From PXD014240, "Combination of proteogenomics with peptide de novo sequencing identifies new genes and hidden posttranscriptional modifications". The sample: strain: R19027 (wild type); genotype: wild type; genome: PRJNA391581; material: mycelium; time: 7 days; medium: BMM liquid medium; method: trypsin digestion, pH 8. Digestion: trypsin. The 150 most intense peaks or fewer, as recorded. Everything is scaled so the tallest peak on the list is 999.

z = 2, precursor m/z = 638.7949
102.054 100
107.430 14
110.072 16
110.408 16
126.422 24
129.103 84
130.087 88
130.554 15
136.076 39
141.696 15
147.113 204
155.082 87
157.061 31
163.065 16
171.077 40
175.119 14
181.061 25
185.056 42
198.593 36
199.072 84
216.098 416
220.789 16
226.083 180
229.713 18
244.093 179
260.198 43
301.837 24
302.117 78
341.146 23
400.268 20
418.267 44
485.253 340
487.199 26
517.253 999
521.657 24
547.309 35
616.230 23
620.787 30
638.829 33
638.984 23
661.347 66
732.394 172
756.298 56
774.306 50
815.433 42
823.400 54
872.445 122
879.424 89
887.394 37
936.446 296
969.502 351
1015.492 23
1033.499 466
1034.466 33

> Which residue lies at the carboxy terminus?
K (lysine).

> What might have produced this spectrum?
NEPGM(ox)ANESAIK
Reliability: confident, 99%

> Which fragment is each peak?
102.054 immonium E; 129.103 y1-H2O+; 130.087 y1-NH3+; 147.113 y1+; 155.082 int(PG); 216.098 a2+; 226.083 b2-H2O+; 244.093 b2+; 260.198 y2+; 302.117 int(PGM(ox)); 341.146 b3+; 418.267 y4+; 485.253 y10-CH4SO++; 487.199 int(PGM(ox)AN); 517.253 y10++; 547.309 y5+; 661.347 y6+; 732.394 y7+; 872.445 y9-CH4SO+; 879.424 y8+; 936.446 y9+; 969.502 y10-CH4SO+; 1015.492 y10-H2O+; 1033.499 y10+

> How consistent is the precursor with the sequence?
The calculated value is m/z 638.7955, and the resulting error is -1.0 ppm.